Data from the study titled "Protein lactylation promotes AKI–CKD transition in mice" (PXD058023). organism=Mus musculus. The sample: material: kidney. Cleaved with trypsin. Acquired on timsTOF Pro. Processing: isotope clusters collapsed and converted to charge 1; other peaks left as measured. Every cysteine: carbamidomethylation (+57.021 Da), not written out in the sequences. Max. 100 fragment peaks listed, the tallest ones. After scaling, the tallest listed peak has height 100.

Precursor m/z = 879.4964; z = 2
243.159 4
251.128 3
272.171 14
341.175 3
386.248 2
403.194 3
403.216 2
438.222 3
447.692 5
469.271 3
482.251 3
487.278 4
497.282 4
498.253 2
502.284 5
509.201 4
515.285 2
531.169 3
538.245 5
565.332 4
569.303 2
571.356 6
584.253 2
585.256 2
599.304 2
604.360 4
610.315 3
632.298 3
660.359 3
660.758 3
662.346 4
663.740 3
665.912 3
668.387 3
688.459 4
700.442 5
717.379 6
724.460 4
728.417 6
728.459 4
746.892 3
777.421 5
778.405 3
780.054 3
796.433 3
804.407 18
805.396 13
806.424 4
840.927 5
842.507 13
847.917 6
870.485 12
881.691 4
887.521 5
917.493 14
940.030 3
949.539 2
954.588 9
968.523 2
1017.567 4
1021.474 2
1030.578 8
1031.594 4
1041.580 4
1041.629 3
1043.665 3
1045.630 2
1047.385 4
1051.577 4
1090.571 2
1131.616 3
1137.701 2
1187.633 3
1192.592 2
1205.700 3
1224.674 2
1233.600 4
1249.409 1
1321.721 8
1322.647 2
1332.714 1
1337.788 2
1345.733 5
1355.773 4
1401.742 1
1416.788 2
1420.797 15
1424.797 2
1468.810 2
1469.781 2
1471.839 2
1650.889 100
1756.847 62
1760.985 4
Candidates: {"VLEATK(hib)LLSNTVMPR": 0.90}
Elemental formula: C77H136N20O24S
Monoisotopic mass: 1756.9757 Da
Precursor mass error: +1.4 ppm
Matched intensity: 20%
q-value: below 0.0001
Protein: Catenin alpha-1 (Ctnna1, P26231)
Location: 572-586
Organism: Mus musculus
Order not shown by the fragments: V1-E3, T5-K6, N10-T11, P14-R15
Annotation: 272.171 is y2 | 403.216 is y3 | 502.284 is y4 | 717.379 is y6 | 804.407 is y7 | 917.493 is y8 | 1030.578 is y9 | 1345.733 is y11 | 1416.788 is y12 | 728.417 is b6 | 954.588 is b8 | 1041.629 is b9 | 1355.773 is b12 | 1337.788 is b12-18 | 1468.810 is b13-18 | 1469.781 is b13-17 | 870.485 is precursor-18^2+